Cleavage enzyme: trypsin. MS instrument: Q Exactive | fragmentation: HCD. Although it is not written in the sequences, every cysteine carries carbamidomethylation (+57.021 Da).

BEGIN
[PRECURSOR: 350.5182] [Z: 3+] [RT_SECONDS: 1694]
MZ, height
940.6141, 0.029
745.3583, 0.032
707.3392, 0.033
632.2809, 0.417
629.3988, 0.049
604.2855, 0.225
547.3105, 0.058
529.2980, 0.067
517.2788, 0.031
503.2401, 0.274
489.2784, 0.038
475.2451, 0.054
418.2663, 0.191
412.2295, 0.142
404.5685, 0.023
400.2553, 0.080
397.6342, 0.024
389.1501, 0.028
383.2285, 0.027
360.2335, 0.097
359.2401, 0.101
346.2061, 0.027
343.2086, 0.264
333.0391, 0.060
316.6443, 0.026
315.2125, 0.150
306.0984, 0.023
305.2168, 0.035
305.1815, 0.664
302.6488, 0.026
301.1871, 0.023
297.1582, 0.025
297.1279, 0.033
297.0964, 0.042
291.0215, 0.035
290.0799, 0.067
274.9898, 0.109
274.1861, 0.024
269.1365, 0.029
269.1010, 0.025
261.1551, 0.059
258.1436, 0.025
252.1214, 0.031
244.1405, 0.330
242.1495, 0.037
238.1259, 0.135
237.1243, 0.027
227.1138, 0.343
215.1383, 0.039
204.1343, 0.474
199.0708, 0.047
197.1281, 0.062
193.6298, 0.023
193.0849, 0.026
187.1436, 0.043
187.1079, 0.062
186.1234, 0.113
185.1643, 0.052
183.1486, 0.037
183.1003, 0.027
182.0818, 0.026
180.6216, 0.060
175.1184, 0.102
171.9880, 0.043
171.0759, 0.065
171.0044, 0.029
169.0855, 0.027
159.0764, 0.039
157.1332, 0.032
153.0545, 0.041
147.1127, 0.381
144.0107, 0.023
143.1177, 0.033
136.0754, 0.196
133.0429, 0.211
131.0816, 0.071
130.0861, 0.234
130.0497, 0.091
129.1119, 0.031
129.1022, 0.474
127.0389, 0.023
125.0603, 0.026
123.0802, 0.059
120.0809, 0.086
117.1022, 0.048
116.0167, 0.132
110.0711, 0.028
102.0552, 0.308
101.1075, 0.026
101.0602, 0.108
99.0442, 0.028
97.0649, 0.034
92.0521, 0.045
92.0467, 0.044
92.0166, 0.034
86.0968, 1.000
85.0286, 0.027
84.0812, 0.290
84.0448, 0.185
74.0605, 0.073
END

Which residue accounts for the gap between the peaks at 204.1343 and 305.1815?
Spacing 101.0472 -> threonine (T), residue mass 101.0477.

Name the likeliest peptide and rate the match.
SRVCELTGK - 99%

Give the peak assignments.
y1 2+: 74.0605
Imm-E-H2O: 84.0448
Imm-K-NH3: 84.0812
Imm-L/I: 86.0968
Imm-K: 101.1075
Imm-E: 102.0552
y1-H2O: 129.1022
Imm-R: 129.1119
y1-NH3: 130.0861
int TG-CO: 131.0816
Imm-C(cam): 133.0429
y1: 147.1127
int TG: 159.0764
y2-H2O: 186.1234
y2-NH3: 187.1079
int LT-CO: 187.1436
int LT-H2O: 197.1281
y2: 204.1343
int LT: 215.1383
b2-NH3: 227.1138
b2: 244.1405
b4 2+: 252.1214
int CE: 290.0799
y3: 305.1815
a3: 315.2125
b5 2+: 316.6443
b3: 343.2086
int VCE: 389.1501
y4-H2O: 400.2553
y4: 418.2663
a4: 475.2451
b4: 503.2401
y5-H2O: 529.2980
y5: 547.3105
a5: 604.2855
b5: 632.2809
y6: 707.3392

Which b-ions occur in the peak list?
b2, b3, b4 and b5.